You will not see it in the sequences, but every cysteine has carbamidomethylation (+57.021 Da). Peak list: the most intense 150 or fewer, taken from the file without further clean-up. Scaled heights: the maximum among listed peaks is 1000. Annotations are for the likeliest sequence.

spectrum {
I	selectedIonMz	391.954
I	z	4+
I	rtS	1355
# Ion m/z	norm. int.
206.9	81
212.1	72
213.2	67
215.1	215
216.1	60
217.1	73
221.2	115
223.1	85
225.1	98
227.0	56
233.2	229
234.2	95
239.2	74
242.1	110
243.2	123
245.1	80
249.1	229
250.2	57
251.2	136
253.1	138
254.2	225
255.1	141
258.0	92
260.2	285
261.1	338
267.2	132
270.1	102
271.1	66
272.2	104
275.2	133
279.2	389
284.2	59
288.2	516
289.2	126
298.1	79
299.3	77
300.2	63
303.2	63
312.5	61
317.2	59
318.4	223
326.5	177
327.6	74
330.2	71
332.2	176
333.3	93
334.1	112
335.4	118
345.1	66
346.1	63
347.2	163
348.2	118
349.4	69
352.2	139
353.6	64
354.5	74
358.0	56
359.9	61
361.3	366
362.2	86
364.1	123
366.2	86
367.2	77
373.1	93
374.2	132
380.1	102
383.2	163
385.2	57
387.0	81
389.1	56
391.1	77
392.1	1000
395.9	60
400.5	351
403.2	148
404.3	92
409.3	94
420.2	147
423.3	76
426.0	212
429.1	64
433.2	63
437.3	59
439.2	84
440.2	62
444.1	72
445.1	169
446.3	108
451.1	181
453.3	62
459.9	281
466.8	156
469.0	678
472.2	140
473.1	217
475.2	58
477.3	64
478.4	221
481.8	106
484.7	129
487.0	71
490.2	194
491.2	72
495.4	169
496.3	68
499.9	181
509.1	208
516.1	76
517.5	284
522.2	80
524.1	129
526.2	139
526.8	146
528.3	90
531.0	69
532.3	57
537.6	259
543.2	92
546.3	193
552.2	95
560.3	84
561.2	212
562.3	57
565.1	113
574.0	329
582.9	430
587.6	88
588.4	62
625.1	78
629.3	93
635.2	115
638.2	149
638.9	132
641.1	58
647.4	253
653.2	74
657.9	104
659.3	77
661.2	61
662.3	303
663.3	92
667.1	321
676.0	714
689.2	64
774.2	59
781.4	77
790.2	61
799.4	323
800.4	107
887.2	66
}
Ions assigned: 676.0 = y12^2+, 469.0 = y8^2+, 582.9 = y10^2+, 361.3 = y3, 400.5 = y7^2+, 799.4 = y7, 662.3 = y6, 260.2 = y2, 647.4 = y11^2+, 254.2 = b3-18, 215.1 = b2, 561.2 = y5, 490.2 = y4, 800.4 = y7 iso1, 272.2 = b3, 629.3 = b6, 663.3 = y6 iso1, 362.2 = y3 iso1, 491.2 = y4 iso1, 562.3 = y5 iso1, 389.1 = y10^3+
Shortlist:
1) LTGELDHHTAETLK: very strong
Modified residues: none
Chemical formula: C67H109N19O24
Monoisotopic mass: 1563.7893 Da
Share of listed intensity explained: 24%
Protein: Anti-sigma F factor antagonist (spoIIAA, P10727)
Location: 18-31

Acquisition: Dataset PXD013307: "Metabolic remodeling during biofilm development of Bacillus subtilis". The sample comes from Bacillus subtilis subsp. subtilis NCIB 3610 = ATCC 6051 = DSM 10. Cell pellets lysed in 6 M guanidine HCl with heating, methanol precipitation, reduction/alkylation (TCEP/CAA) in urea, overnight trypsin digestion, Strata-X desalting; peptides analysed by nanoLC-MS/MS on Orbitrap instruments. The sample: strain: NCIB 3610; material: pellicle biofilm cells; time: 32 h. Proteins were proteolysed with trypsin. Fragmentation was done with HCD. The fragment scans are low resolution (about ±0.5 m/z).